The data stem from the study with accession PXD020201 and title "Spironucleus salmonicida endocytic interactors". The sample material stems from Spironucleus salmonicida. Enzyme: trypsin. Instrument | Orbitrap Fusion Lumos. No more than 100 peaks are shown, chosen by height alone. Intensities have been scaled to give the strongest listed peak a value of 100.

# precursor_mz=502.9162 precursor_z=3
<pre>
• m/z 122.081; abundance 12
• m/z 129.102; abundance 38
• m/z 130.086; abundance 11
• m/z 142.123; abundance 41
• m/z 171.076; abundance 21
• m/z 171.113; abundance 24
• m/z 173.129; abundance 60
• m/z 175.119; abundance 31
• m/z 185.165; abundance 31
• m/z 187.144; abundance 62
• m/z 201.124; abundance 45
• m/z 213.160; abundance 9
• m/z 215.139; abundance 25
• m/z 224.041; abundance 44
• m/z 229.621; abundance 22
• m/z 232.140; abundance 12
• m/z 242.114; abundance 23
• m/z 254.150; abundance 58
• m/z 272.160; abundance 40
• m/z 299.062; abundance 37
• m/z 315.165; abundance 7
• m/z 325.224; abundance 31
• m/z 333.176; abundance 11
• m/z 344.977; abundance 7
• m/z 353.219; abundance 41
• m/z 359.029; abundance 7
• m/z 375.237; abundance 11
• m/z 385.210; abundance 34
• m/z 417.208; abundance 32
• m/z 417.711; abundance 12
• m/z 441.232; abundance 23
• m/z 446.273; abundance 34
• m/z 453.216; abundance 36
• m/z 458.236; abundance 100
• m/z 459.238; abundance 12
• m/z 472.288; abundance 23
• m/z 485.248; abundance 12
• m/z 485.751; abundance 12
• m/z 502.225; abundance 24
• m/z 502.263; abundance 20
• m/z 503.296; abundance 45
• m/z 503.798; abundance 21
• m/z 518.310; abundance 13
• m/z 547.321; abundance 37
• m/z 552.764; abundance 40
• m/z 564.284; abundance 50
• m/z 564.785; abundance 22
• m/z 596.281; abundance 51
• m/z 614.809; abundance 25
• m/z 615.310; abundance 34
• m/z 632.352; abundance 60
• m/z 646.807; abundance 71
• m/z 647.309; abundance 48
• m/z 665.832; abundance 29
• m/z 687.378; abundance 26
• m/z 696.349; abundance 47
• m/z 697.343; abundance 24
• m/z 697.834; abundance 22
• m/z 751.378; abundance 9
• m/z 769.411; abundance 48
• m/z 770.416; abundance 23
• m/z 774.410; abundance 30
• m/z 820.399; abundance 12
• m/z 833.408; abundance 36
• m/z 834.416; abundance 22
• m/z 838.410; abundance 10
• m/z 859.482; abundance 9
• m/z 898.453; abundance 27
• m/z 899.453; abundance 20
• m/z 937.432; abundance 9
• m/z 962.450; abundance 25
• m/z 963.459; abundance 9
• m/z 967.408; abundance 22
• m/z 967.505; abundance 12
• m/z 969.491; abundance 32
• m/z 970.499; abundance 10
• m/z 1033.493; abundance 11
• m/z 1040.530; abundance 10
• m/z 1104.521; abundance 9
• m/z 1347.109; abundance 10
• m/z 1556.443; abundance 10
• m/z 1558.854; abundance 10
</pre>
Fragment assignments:
m/z 175.119: y1
m/z 696.349: y5
m/z 833.408: y6
m/z 417.208: y6(2+)
m/z 962.450: y7
m/z 1033.493: y8
m/z 1104.521: y9
m/z 552.764: y9(2+)
m/z 596.281: y10(2+)
m/z 646.807: y11(2+)
m/z 215.139: b2
m/z 518.310: y4-64
m/z 632.352: y5-64
m/z 769.411: y6-64
m/z 898.453: y7-64
m/z 969.491: y8-64
m/z 1040.530: y9-64
m/z 564.284: y10-64(2+)
m/z 614.809: y11-64(2+)
m/z 385.210: b4-18
m/z 187.144: a2
m/z 417.711: y6(2+)+i
m/z 564.785: y10-64(2+)+i
m/z 615.310: y11-64(2+)+i
m/z 647.309: y11(2+)+i
m/z 770.416: y6-64+i
m/z 834.416: y6+i
m/z 899.453: y7-64+i
m/z 963.459: y7+i
m/z 970.499: y8-64+i
Proposed sequence: LTTSAAEHNFM(ox)LR
Confidence: 99%
Lower-ranked matches: none found
Mods: oxidation on M11
Calculated mass: 1505.7297 Da
Precursor error: -1.9 ppm
Explained intensity: 42%
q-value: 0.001
Protein match: Molybdenum cofactor sulfurase (SS50377_18322, V6LBY9)
Residues: 460-472
Order taken from the database: L1-T2, N9-L12